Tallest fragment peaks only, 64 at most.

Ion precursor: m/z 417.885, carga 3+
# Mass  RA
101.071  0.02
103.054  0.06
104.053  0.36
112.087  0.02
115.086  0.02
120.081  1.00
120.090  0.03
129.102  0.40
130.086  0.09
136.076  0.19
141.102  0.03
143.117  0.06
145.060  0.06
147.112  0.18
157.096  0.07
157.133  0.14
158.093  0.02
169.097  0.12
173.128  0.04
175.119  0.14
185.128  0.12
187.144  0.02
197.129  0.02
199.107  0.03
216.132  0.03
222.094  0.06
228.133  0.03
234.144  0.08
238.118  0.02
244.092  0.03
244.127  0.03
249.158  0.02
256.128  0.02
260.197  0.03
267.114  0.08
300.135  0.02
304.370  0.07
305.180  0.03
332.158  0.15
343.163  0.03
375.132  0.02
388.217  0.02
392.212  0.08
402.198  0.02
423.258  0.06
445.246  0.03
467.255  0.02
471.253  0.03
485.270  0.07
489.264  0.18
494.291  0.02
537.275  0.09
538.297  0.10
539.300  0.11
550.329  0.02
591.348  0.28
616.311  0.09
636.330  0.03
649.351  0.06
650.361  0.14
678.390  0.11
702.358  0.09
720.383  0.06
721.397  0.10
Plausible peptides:
1) KLNEMFPSASK - 99%
Mods: none | Monoisotopic mass: 1250.6329 Da | Explained intensity: 49% | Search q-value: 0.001 | Observed mass: 1250.633 Da | Residues the ladder does not order: K1-E4
Fragment ions:
- 120.081: imm. F
- 129.102: y1-H2O
- 104.053: imm. M
- 147.112: y1
- 489.264: y5
- 332.158: int. FPS
- 616.311: b5
- 130.086: y1-NH3
- 234.144: y2
- 392.212: y4
- 485.270: b4
- 305.180: y3
- 471.253: y5-H2O
- 216.132: y2-H2O
- 636.330: y6
- 238.118: int. PSA-H2O
- 256.128: int. PSA
- 375.132: int. NEM
- 467.255: b4-H2O

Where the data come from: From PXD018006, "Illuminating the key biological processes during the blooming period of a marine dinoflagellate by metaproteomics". Organism of origin: Prorocentrum donghaiense. Sample conditions: material: cells (field phytoplankton); setting: coastal sea, dinoflagellate bloom area; extract: tryptic peptides, high-pH reversed-phase fraction. The peptides come from proteins digested with trypsin. Instrument: Q Exactive HF; fragmentation: HCD.